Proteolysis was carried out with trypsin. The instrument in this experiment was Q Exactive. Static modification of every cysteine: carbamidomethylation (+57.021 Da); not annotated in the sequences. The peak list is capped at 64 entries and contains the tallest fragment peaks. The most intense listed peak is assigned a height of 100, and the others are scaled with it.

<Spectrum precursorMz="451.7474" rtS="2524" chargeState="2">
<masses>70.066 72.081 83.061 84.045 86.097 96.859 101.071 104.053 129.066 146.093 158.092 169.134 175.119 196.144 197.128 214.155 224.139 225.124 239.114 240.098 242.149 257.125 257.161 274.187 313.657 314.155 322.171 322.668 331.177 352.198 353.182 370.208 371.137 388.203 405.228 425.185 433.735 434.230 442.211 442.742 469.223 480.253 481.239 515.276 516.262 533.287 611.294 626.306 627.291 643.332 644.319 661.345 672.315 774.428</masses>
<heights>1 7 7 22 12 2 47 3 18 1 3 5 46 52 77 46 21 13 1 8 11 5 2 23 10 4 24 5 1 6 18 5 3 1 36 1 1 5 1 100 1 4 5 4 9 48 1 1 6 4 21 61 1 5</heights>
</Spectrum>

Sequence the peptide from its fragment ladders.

With a charge of 2+, the precursor at m/z 451.7474 amounts to 901.480 Da as a neutral molecule.

From a start of water plus a proton (19.018), the y ions read from the C-terminal end:
y1 175.119: +156.101 = R
y2 274.187: +99.068 = V
y3 405.228: +131.041 = M
y4 533.287: +128.059 = Q
y5 661.345: +128.058 = Q
y6 774.428: +113.083 = L/I
Subtract the last y ion from the whole peptide (MH+): 128.06 = Q

The b ladder begins at 1.007 (a proton) and is read from the N-terminus:
b2 242.149: +241.142 = possibly L/I + Q
b3 370.208: +128.059 = Q

Calculated mass 901.480 Da; matched peptide QIQQMVR. The steps do not tell L from I, so the letters chosen there are not shown by the ladders.

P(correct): 0.99
Fragment ions:
72.08 Imm-V
84.05 Imm-Q-NH3
86.10 Imm-L/I
101.07 a1+
104.05 Imm-M
158.09 y1-NH3+
175.12 y1+
214.16 a2+
224.14 b2-H2O+
225.12 b2-NH3+
242.15 b2+
257.13 internal QQ
257.16 y2-NH3+
274.19 y2+
331.18 y5++
352.20 b3-H2O+
353.18 b3-NH3+
370.21 b3+
388.20 y3-NH3+
405.23 y3+
442.74 precursor-H2O++
480.25 b4-H2O+
481.24 b4-NH3+
515.28 y4-H2O+
516.26 y4-NH3+
533.29 y4+
611.29 b5-H2O+
644.32 y5-NH3+
661.35 y5+
774.43 y6+